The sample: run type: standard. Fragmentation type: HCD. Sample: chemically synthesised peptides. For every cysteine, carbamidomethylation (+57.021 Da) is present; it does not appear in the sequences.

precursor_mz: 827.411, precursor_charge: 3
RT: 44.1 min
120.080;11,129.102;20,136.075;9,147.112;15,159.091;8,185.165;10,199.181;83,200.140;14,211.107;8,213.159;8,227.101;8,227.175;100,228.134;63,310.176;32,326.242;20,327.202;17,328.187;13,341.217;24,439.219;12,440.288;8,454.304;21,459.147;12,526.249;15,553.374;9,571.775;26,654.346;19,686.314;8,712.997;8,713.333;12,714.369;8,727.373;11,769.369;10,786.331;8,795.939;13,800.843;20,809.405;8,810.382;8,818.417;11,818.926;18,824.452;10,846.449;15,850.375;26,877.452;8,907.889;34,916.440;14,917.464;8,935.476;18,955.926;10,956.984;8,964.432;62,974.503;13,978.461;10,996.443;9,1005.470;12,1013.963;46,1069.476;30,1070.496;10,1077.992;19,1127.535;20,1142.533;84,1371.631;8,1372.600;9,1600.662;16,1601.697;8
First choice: LLVQVLDVNDNDPEFDKSEYK
Assignment confidence: 99%
Molecular formula: C110H170N26O39; Calculated mass: 2479.2118 Da; Share of listed intensity explained: 79%; Bonds covered: 16 of 20; Observed mass: 2479.211 Da; Order not fixed by the main ion series: N9-D10, N11-D12, P13-E14
Fragment assignments:
120.080;11 <imm F>,129.102;20 <y1-H2O>,136.075;9 <imm Y>,147.112;15 <y1>,159.091;8 <none>,185.165;10 <int LV-CO>,199.181;83 <a2>,200.140;14 <int VQ-CO>,211.107;8 <y3-H2O 2+>,213.159;8 <int LV>,227.101;8 <int PE>,227.175;100 <b2>,228.134;63 <int VQ>,310.176;32 <y2>,326.242;20 <b3>,327.202;17 <int VQV>,328.187;13 <int VLD>,341.217;24 <int LVQ>,439.219;12 <y3>,440.288;8 <int LVQV>,454.304;21 <b4>,459.147;12 <int NDND>,526.249;15 <y4>,553.374;9 <b5>,571.775;26 <y9 2+>,654.346;19 <y5>,686.314;8 <y11 2+>,712.997;8 <none>,713.333;12 <none>,714.369;8 <none>,727.373;11 <none>,769.369;10 <y6>,786.331;8 <none>,795.939;13 <none>,800.843;20 <y13 2+>,809.405;8 <none>,810.382;8 <none>,818.417;11 <none>,818.926;18 <none>,824.452;10 <none>,846.449;15 <none>,850.375;26 <y14 2+>,877.452;8 <none>,907.889;34 <y15 2+>,916.440;14 <y7>,917.464;8 <none>,935.476;18 <none>,955.926;10 <y16-NH3 2+>,956.984;8 <none>,964.432;62 <y16 2+>,974.503;13 <none>,978.461;10 <none>,996.443;9 <none>,1005.470;12 <none>,1013.963;46 <y17 2+>,1069.476;30 <y18-NH3 2+>,1070.496;10 <none>,1077.992;19 <y18 2+>,1127.535;20 <y19 2+>,1142.533;84 <y9>,1371.631;8 <none>,1372.600;9 <none>,1600.662;16 <y13>,1601.697;8 <none>